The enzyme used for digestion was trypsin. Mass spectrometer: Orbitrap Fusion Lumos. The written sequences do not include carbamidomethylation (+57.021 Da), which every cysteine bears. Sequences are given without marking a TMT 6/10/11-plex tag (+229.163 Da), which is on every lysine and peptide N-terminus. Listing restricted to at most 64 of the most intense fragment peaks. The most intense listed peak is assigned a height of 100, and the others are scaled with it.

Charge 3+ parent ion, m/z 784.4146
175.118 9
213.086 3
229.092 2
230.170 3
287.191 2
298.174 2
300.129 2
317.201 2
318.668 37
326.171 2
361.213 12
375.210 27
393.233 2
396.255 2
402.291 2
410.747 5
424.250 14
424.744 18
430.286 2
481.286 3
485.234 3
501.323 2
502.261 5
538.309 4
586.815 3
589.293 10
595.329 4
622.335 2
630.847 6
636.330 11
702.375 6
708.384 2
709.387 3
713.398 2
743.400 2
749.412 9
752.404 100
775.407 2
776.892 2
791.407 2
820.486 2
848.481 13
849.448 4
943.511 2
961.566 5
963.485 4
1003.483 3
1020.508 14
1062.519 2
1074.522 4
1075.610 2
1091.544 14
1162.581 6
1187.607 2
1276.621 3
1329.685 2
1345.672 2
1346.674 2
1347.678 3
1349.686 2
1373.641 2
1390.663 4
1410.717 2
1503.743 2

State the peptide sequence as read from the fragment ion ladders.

The precursor ion (m/z 784.4146, charge 3+) has a neutral mass of 2350.222 Da.

y fragments, read from the C-terminus, starting with one water and one proton (19.018):
y1 175.118: +156.100 = R
y 502.261: +327.143 = an unassigned stretch
y 589.293: +87.032 = S
y 702.375: +113.082 = L/I
y 849.448: +147.073 = F
y 963.485: +114.037 = N
y 1020.508: +57.023 = G
y 1091.544: +71.036 = A
y 1162.581: +71.037 = A
y 1276.621: +114.040 = N
y 1390.663: +114.042 = N
y 1503.743: +113.080 = L/I
Interval from the last y ion to the full peptide (MH+): 847.49 = an unassigned stretch

b-ion ladder, read starting at the N-terminus, from a single proton (1.007):
b1 287.191: +286.184 = G with the terminal +229.16
b2 424.250: +137.059 = H
b4 636.330: +212.080 = a gap (could be D + P, in either order)
b5 749.412: +113.082 = L/I
b6 848.481: +99.069 = V
b7 961.566: +113.085 = L/I
b8 1075.610: +114.044 = N

That gives GH[212.080]LVLNNAAGNFLS[327.143]R; these steps do not settle the rest. L = Leu or Ile.

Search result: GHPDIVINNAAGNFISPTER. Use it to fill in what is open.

PD weighs 212.080, for the gap of 212.080.
PTE weighs 327.143, for the gap of 327.143.
Whole peptide: calculated 2350.223 Da, measured 2350.222.

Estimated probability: 99%
Peak annotations:
175.118 → y1
213.086 → internal PD
229.092 → internal NN
230.170 → tag ion
287.191 → b1
298.174 → internal ISP
300.129 → internal NNA
318.668 → b4 2+
326.171 → internal PDI
375.210 → b5 2+
396.255 → a2
424.250 → b2
424.744 → b6 2+
481.286 → b7 2+
485.234 → y4-NH3
502.261 → y4
538.309 → b8 2+
586.815 → b9-NH3 2+
589.293 → y5
595.329 → b9 2+
622.335 → b10-NH3 2+
630.847 → b10 2+
636.330 → b4
702.375 → y6
749.412 → b5
820.486 → a6
848.481 → b6
849.448 → y7
961.566 → b7
963.485 → y8
1003.483 → y9-NH3
1020.508 → y9
1074.522 → y10-NH3
1075.610 → b8
1091.544 → y10
1162.581 → y11
1276.621 → y12
1373.641 → y13-NH3
1390.663 → y13
1503.743 → y14